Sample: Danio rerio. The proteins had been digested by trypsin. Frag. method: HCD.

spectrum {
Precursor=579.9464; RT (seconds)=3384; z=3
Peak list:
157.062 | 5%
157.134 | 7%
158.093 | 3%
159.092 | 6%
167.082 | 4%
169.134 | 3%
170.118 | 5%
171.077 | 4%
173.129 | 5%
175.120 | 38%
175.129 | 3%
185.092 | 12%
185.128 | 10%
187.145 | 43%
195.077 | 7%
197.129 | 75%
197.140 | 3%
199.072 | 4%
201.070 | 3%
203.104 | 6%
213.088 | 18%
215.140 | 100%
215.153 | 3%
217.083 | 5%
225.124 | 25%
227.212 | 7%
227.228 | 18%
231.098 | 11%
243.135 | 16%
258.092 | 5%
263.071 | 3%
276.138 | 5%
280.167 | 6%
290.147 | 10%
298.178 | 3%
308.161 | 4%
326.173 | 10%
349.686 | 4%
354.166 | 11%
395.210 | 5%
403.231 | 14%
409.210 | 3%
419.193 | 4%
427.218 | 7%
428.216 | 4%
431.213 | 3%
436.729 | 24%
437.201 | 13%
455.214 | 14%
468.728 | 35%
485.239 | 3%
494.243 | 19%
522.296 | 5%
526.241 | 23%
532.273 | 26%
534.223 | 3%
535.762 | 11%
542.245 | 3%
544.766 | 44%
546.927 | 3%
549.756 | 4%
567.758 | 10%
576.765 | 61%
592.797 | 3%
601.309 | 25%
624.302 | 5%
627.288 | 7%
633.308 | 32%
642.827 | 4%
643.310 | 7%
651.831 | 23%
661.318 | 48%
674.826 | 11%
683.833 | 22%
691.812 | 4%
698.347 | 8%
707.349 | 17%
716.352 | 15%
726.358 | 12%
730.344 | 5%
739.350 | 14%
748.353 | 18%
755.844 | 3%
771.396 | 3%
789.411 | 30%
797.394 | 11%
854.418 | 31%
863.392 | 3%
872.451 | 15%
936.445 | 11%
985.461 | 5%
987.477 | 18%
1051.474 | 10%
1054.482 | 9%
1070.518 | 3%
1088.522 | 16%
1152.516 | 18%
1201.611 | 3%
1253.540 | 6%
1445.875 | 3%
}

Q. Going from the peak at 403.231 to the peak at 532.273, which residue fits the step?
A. Peak-to-peak difference 129.042; matches glutamate (E), residue mass 129.043.

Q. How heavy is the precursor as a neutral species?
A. Take the m/z, subtract 1.00728, multiply what remains by 3, and you get 1736.817 Da.

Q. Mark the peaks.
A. y1-NH3 at 158.093, y1 at 175.120, int TD-H2O at 199.072, int ET-CO at 203.104, int ET-H2O at 213.088, a2 at 215.140, int TD at 217.083, b2-H2O at 225.124, int ET at 231.098, b2 at 243.135, int DM[Oxidation] at 263.071, int M[Oxidation]K at 276.138, y2 at 290.147, b3-H2O at 354.166, y6^2 at 395.210, y3 at 403.231, int TLTD at 431.213, y7-CH4SO^2 at 436.729, b4-H2O at 455.214, y7^2 at 468.728, y8-CH4SO^2 at 494.243, y8^2 at 526.241, y4 at 532.273, int M[Oxidation]KEE at 534.223, y9-CH4SO^2 at 544.766, y9-H2O^2 at 567.758, y9^2 at 576.765, y10-CH4SO^2 at 601.309, y10-H2O^2 at 624.302, y10^2 at 633.308, y5-H2O at 643.310, y11-CH4SO^2 at 651.831, y5 at 661.318, y11-H2O^2 at 674.826, y11^2 at 683.833, y12-CH4SO^2 at 716.352, y12-H2O^2 at 739.350, y12^2 at 748.353, y6-H2O at 771.396, y6 at 789.411, y7-CH4SO at 872.451, y7 at 936.445, y8-CH4SO at 987.477, y8 at 1051.474, y9-CH4SO at 1088.522, y9 at 1152.516, y10-CH4SO at 1201.611

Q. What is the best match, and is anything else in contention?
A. ELETLTDM[Oxidation]KEELDR, probability 99%

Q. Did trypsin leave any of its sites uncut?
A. 1, namely after K9.

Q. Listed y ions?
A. y1, y2, y3, y4, y5, y6, y7, y8, y9, y10, y11 and y12.

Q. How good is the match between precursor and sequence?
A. Against the calculated m/z of 579.9452, the error is +2.0 ppm.

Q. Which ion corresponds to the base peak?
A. The identity of the m/z 215.140 peak is a2: the first 2 residues (EL), charge 1+, minus CO.